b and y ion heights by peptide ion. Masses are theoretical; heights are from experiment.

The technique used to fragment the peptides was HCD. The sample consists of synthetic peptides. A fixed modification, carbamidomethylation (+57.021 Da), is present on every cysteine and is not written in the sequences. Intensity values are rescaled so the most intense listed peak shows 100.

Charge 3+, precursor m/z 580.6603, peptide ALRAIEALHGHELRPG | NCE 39
	173.092;38 "y2"
	185.128;8 "b2"
	329.193;9 "y3"
	341.230;10 "b3"
	354.693;19 "y6++"
	383.204;14 "y7++"
	412.267;4 "b4"
	442.277;41 "y4"
	451.733;32 "y8++"
	488.290;5 "b9++"
	516.801;7 "b10++"
	525.351;7 "b5"
	543.794;2 "y10++"
	571.320;49 "y5"
	585.331;4 "b11++"
	649.852;9 "b12++"
	654.393;49 "b6"
	664.857;2 "y12++"
	700.376;4 "y13++"
	706.394;2 "b13++"
	708.379;39 "y6"
	725.430;63 "b7"
	765.400;100 "y7"
	838.515;59 "b8"
	902.459;24 "y8"
	975.573;6 "b9"
	1015.543;3 "y9"
	1032.595;9 "b10"

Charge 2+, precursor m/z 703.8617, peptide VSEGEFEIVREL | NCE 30
	132.102;3 "y1"
	187.108;41 "b2"
	261.145;1 "y2"
	316.150;4 "b3"
	373.172;7 "b4"
	417.246;64 "y3"
	453.258;3 "y7++"
	502.214;9 "b5"
	516.314;64 "y4"
	573.793;2 "b10++"
	610.812;2 "y10++"
	629.398;61 "y5"
	638.314;1 "b11++"
	649.283;4 "b6"
	654.328;2 "y11++"
	758.441;66 "y6"
	778.325;4 "b7"
	891.409;3 "b8"
	905.509;100 "y7"
	990.478;1 "b9"
	1034.552;21 "y8"
	1091.573;77 "y9"
	1146.579;3 "b10"
	1220.616;35 "y10"
	1275.622;1 "b11"
	1307.648;34 "y11"

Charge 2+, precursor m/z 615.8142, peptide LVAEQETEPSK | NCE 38
	147.113;23 "y1"
	213.160;46 "b2"
	234.145;18 "y2"
	284.197;8 "b3"
	331.198;100 "y3"
	460.240;8 "y4"
	561.288;20 "y5"
	690.330;9 "y6"
	818.389;14 "y7"
	947.432;12 "y8"
	1018.469;42 "y9"

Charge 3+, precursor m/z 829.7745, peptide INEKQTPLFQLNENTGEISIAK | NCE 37
	147.113;56 "y1"
	218.150;81 "y2"
	228.134;83 "b2"
	243.140;10 "b4++"
	331.234;25 "y3"
	357.177;37 "b3"
	406.219;14 "b7++"
	418.266;100 "y4"
	485.272;18 "b4"
	531.350;42 "y5"
	613.330;40 "b5"
	660.393;18 "y6"
	714.378;67 "b6"
	717.414;44 "y7"
	811.431;15 "b7"
	818.462;35 "y8"
	924.515;61 "b8"
	932.505;38 "y9"
	1061.547;22 "y10"
	1071.583;26 "b9"
	1175.590;32 "y11"
	1288.674;17 "y12"
	1416.733;10 "y13"

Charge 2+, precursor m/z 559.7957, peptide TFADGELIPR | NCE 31
	175.119;12 "y1"
	249.123;47 "b2"
	272.172;26 "y2"
	320.160;6 "b3"
	385.256;10 "y3"
	498.340;16 "y4"
	509.272;4 "y9++"
	627.382;4 "y5"
	684.404;34 "y6"
	799.431;39 "y7"
	870.468;100 "y8"

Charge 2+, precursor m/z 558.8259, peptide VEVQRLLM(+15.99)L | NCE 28
	132.102;14 "y1"
	229.118;87 "b2"
	279.137;41 "y2"
	306.677;1 "b5++"
	328.187;8 "b3"
	363.219;4 "b6++"
	392.221;8 "y3"
	395.236;1 "y6++"
	419.761;6 "b7++"
	444.770;13 "y7++"
	456.245;1 "b4"
	493.279;20 "b8++"
	505.305;3 "y4"
	612.346;13 "b5"
	661.407;18 "y5"
	725.430;23 "b6"
	789.465;43 "y6"
	838.515;59 "b7"
	888.534;100 "y7"
	985.550;9 "b8"
	1017.576;23 "y8"

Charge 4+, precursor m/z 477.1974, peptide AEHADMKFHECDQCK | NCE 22
	147.113;1 "y1"
	201.087;4 "b2"
	307.143;1 "y2"
	338.146;2 "b3"
	399.510;1 "b10+++"
	409.183;1 "b4"
	420.155;2 "y6++"
	435.202;1 "y3"
	452.854;1 "b11+++"
	461.527;100 "y10+++"
	488.684;1 "y7++"
	491.196;3 "b12+++"
	523.548;3 "y12+++"
	524.210;42 "b5"
	534.240;5 "b9++"
	550.229;2 "y4"
	562.218;8 "y8++"
	569.234;32 "y13+++"
	612.248;4 "y14+++"
	626.266;4 "y9++"
	655.250;1 "b6"
	710.260;2 "y5"
	784.818;1 "y12++"
	800.319;1 "b13++"
	839.302;1 "y6"

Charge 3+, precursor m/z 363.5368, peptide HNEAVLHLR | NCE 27
	175.119;30 "y1"
	213.135;41 "y3++"
	226.598;5 "b4++"
	252.109;18 "b2"
	269.677;22 "y4++"
	288.203;44 "y2"
	381.152;31 "b3"
	401.204;4 "b7++"
	419.251;4 "y7++"
	425.262;100 "y3"
	452.189;71 "b4"
	476.272;4 "y8++"
	538.346;66 "y4"
	551.257;58 "b5"
	637.414;18 "y5"
	664.341;16 "b6"
	708.452;13 "y6"